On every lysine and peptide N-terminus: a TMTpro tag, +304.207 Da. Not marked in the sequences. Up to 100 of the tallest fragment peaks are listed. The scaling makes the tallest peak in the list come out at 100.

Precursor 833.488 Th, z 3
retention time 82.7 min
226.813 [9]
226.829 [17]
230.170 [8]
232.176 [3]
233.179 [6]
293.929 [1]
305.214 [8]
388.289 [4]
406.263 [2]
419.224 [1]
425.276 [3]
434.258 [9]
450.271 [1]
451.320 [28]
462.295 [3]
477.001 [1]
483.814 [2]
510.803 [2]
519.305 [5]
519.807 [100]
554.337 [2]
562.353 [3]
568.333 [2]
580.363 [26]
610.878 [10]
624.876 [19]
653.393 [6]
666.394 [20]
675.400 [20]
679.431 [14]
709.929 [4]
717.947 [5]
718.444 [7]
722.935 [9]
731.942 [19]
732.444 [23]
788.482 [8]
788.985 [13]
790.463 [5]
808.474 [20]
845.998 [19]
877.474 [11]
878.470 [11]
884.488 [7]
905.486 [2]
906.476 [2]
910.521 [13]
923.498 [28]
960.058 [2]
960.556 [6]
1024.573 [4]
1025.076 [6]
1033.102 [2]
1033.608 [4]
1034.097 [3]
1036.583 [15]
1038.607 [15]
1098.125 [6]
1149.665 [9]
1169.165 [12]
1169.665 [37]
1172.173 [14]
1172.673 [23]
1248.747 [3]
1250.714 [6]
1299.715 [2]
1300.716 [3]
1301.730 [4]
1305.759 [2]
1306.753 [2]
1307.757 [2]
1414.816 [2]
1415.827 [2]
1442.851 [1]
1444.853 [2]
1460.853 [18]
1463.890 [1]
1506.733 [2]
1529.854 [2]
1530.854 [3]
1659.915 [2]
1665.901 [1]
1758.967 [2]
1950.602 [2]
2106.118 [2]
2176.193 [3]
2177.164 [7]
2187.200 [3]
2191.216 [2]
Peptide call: EGKDPLTLIDEVEK [99%]
Mods: only the fixed ones | Monoisotopic mass: 2497.4461 Da | Explained intensity: 65% | Cleavages seen: 12 of 13 | From protein: Peptide chain release factor 3 (prfC, Q6ML87) | Position in protein: 148-161 | Species: Bdellovibrio bacteriovorus
Labelled peaks:
mz,ion
519.807,b4(2+)
451.320,y1
923.498,y5
580.363,y2
732.444,b8(2+) iso1
666.394,b7-H2O(2+)
675.400,b7(2+)
808.474,y4
845.998,b10(2+)
624.876,b6(2+)
731.942,b8(2+)
1460.853,y10
1036.583,y6
1038.607,b4
679.431,y3
788.985,b9(2+) iso1
910.521,b11(2+)
722.935,b8-H2O(2+)
434.258,b1
1149.665,y7
788.482,b9(2+)
305.214,cleaved tag
1025.076,b13(2+) iso1
1250.714,y8
790.463,y4-H2O
1024.573,b13(2+)
1033.608,y13(2+) iso1
462.295,b3(2+)
1248.747,b6
562.353,y2-H2O
425.276,internal PLTL
960.058,b12(2+)
568.333,b5(2+)
1033.102,y13(2+)
906.476,y5-NH3
406.263,a1
510.803,b4-H2O(2+)
1444.853,b8-H2O
905.486,y5-H2O
1442.851,y10-H2O

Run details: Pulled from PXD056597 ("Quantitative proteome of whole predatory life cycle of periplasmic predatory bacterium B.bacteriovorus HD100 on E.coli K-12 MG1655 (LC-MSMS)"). The origin of the sample is Bdellovibrio bacteriovorus HD100. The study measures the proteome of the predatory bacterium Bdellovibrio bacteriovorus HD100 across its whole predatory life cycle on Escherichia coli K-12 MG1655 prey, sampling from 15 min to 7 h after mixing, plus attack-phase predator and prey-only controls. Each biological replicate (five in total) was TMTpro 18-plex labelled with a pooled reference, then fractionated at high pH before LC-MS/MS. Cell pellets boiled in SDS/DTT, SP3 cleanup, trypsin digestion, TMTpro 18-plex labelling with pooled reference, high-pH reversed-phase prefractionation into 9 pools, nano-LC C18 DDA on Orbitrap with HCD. Recorded for this sample: strain: HD100 and K-12 MG1655; material: cell pellet; genotype: wild type; medium: Ca/HEPES buffer. Enzyme used for proteolysis: trypsin. Measurements were performed with Orbitrap Fusion Lumos as the instrument.